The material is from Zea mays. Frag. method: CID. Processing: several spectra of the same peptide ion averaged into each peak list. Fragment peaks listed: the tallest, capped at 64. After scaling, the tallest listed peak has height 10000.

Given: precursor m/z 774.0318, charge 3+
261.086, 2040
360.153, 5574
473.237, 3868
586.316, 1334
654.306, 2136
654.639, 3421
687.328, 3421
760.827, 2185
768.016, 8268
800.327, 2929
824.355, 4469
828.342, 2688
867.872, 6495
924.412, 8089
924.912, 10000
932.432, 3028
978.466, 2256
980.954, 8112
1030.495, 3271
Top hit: EMVILSGAHTIGSSHC[+57.0215]SSFSGR (high, 90%)
PTMs: carbamidomethylation on C16 | Chemical formula: C96H154N30O33S2 | Matched intensity: 88%
Ion assignments: [(800.327, "y7"), (824.355, "y16(2+)"), (867.872, "y17(2+) +S"), (924.412, "y18(2+) +L"), (980.954, "y19(2+) +I"), (654.306, "y19(3+)"), (1030.495, "y20(2+) +V"), (687.328, "y20(3+)"), (261.086, "b2 +EM"), (360.153, "b3 +V"), (473.237, "b4 +I"), (586.316, "b5 +L"), (768.016, "parent-H2O(3+)"), (654.639, "y19(3+) iso1"), (924.912, "y18(2+) iso1")]